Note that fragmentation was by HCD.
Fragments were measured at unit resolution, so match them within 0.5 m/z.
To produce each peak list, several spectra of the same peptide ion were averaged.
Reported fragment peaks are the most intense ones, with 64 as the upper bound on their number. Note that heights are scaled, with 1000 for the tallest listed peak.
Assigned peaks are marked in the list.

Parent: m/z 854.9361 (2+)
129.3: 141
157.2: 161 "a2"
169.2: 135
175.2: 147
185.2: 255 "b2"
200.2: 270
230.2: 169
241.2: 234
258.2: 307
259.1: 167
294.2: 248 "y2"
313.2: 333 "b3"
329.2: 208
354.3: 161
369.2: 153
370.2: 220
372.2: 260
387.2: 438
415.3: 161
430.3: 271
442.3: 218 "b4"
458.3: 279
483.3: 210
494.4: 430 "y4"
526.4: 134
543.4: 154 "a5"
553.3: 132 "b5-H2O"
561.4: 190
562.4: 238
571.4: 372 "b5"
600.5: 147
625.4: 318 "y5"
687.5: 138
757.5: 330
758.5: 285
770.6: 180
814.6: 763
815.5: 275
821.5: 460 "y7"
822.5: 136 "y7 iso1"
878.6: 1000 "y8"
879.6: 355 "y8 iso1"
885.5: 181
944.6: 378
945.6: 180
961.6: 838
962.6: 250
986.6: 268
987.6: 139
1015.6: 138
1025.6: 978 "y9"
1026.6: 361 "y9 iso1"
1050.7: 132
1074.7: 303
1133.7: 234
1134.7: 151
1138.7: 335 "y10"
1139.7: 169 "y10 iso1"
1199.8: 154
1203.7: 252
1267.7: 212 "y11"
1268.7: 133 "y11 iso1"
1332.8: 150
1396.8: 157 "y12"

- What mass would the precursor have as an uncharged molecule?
  Multiplying (m/z − 1.00728) by 2 gives a neutral mass of 1707.858 Da.

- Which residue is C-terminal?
  Lysine, symbol K.

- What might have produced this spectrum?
  IAQEEIFGPVMSLM[Oxidation]K (prob. 99%)

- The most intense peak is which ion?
  Ion: y8. m/z: 878.6. Corresponds to the last 8 residues (GPVMSLMK), charge 1+.

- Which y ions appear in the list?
  y2, y4, y5, y7, y8, y9, y10, y11 and y12.